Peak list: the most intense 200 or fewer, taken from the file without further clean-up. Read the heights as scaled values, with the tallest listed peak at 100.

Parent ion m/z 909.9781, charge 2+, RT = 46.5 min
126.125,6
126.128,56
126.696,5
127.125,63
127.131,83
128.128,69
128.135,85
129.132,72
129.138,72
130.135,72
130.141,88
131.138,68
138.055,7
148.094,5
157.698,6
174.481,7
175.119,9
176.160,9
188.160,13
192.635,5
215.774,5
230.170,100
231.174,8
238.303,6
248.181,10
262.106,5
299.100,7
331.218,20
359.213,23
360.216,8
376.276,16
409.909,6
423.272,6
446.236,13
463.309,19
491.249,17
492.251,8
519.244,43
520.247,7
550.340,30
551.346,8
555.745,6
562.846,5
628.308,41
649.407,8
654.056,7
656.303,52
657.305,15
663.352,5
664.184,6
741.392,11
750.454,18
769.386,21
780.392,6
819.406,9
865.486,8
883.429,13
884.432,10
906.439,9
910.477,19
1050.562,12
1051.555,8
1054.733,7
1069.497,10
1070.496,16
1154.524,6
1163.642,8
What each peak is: reporter 126.125, reporter 126.128, reporter 127.125, reporter 127.131, reporter 128.128, reporter 128.135, reporter 129.132, reporter 129.138, reporter 130.135, reporter 130.141, reporter 131.138, intact tag 230.170, intact tag isotope 231.174, a1 331.218, b1 359.213, b1 isotope 360.216, y1 376.276, y2 463.309, a2 491.249, a2 isotope 492.251, b2 519.244, b2 isotope 520.247, y3 550.340, y3 isotope 551.346, a3 628.308, y4 649.407, b3 656.303, b3 isotope 657.305, a4 741.392, y5 750.454, b4 769.386, y6 865.486, b5 883.429, b5 isotope 884.432, y8 1050.562, b7 1069.497, y9 1163.642
Likeliest peptide: [TMT6plex]-EC[Carbamidomethyl]HLNADTVSSK[TMT6plex]
Conf.: 99%
Runners-up: none
Precursor error: +3.8 ppm | Backbone bonds with an ion: 11 of 11 | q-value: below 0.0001 | Protein match: AP-2 complex subunit beta (Ap2b1, Q9DBG3) | Residues: 856-867 | Neutral mass: 1817.942 Da

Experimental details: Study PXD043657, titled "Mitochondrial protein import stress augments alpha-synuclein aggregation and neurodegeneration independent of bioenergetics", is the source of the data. Sample organism: Mus musculus. Conditions of this sample: material: spinal cord, Triton X-100 insoluble fraction; extract: 0.5% Triton X-100 insoluble fraction. The enzyme used for digestion was trypsin. Instrument | Orbitrap Fusion Lumos.